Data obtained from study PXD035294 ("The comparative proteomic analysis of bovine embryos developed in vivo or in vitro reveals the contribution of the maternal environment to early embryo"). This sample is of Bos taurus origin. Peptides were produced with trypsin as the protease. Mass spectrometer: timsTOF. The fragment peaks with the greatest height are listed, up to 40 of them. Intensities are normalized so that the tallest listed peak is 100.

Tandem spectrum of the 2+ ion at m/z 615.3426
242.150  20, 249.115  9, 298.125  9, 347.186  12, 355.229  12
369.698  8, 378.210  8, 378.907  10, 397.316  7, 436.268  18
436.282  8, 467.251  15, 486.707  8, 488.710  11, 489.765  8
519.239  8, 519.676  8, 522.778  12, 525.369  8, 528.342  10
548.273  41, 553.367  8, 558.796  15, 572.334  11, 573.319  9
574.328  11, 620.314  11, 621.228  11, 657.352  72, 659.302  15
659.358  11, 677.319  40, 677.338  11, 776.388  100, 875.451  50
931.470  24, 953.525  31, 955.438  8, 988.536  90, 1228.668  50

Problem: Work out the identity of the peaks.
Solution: 776.388 -> y7; 988.536 -> y9; 875.451 -> y8; 548.273 -> y5; 677.319 -> y6; 242.150 -> b2; 558.796 -> y10 2+; 659.302 -> y6-H2O; 355.229 -> b3; 553.367 -> b5; 436.282 -> b4-H2O; 525.369 -> a5

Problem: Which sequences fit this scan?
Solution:
1. LQLVVESSAQR | 0.99

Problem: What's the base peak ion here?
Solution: The identity of the m/z 776.388 peak is y7: the last 7 residues (VESSAQR), charge 1+.

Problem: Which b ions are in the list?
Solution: b2, b3 and b5.